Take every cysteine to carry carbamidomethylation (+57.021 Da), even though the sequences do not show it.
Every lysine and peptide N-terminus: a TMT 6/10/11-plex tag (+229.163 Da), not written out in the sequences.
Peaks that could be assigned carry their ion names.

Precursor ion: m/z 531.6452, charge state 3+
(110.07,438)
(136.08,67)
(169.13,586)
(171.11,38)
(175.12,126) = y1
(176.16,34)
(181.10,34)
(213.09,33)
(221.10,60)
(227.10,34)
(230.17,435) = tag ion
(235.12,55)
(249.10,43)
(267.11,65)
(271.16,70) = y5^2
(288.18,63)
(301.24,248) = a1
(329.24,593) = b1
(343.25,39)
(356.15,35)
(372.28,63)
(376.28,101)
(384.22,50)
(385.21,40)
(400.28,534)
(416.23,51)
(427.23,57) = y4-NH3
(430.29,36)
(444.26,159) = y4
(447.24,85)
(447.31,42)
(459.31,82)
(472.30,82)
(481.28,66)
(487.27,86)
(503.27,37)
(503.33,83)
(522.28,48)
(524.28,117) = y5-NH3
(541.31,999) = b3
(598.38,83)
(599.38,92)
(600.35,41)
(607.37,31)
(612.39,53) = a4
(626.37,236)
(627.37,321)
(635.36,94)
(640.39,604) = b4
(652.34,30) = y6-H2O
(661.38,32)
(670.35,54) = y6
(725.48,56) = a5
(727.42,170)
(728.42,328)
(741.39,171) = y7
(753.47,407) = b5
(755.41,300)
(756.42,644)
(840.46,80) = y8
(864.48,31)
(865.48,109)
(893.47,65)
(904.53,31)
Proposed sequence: VPDVLVAEPPTAR (confidence 99%)
Chemical formula: C69[13C]4H122N17[15N]O21
Calculated mass: 1591.9136 Da
Share of listed intensity explained: 43%

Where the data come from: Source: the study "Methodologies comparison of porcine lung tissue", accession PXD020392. The origin of the sample is Sus scrofa domesticus. Sample conditions: material: lung tissue; tmt mix: control and hydrogen sulfide inhalation lung samples; fraction: fraction 4. The digestion used trypsin. How were the spectra acquired? On Orbitrap Fusion Lumos, using HCD.